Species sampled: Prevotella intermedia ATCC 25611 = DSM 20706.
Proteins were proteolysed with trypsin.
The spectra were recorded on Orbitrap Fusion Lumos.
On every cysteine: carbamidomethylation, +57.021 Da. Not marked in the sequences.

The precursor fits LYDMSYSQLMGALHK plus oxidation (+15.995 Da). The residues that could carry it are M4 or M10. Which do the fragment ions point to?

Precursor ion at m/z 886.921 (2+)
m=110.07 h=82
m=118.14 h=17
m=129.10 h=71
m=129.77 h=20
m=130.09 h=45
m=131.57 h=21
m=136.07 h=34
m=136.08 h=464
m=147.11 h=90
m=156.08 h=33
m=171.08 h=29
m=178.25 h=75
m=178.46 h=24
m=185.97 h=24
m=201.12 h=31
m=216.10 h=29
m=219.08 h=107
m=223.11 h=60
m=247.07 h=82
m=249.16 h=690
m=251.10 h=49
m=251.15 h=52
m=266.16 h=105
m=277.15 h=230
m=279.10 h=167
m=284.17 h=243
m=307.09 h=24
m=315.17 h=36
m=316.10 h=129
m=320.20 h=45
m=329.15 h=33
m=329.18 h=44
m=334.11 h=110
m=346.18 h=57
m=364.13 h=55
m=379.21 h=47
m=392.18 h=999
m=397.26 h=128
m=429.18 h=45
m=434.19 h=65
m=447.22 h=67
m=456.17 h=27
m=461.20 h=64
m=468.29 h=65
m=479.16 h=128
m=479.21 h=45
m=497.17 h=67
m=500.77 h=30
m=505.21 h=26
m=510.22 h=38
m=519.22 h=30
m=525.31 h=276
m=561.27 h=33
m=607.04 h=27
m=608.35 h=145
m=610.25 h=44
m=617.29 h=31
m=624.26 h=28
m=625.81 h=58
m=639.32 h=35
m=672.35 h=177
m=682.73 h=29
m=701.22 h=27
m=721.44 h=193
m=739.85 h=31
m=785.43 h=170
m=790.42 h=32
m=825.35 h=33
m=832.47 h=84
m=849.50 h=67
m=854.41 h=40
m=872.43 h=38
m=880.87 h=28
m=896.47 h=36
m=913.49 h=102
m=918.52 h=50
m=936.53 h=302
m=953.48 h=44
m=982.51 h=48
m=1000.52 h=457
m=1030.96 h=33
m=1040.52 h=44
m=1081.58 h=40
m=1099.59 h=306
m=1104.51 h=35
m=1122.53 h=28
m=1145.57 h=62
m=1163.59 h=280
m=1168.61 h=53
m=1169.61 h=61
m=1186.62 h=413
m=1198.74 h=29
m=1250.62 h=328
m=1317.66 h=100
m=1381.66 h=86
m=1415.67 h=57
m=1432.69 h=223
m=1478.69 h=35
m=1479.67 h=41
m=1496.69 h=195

Putting the modification on M10 matches y9 at 1000.52, y10 at 1163.59 and y11 at 1250.62; putting it on M4 does not. It is on M10, making the peptide LYDMSYSQLM(ox)GALHK.

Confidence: confident
Fragment annotation:
392.18: b3
249.16: a2
136.08: Imm-Y
1000.52: y9
1186.62: y11-CH4SO
1250.62: y11
1099.59: y10-CH4SO
936.53: y9-CH4SO
1163.59: y10
525.31: y5
284.17: y2
277.15: b2
1432.69: y13-CH4SO
1496.69: y13
721.44: y7-CH4SO
672.35: y6
785.43: y7
279.10: internal YD
608.35: y6-CH4SO
316.10: internal DMS-H2O
397.26: y3
334.11: internal DMS
219.08: internal MS
266.16: y2-H2O
913.49: y8
1317.66: y12-CH4SO
147.11: y1
1381.66: y12
110.07: Imm-H
247.07: internal DM
129.10: y1-H2O
497.17: internal YDMS
849.50: y8-CH4SO
468.29: y4
1145.57: y10-H2O
223.11: internal SY-CO
625.81: y11(2+)
251.15: internal LH
251.10: internal SY
982.51: y9-H2O
379.21: internal GALH
130.09: y1-NH3
610.25: b5
329.18: internal SQL
1479.67: y13-NH3
896.47: y8-NH3
1478.69: y13-H2O
617.29: y11-NH3(2+)
500.77: y9(2+)
216.10: internal SQ
505.21: b4-H2O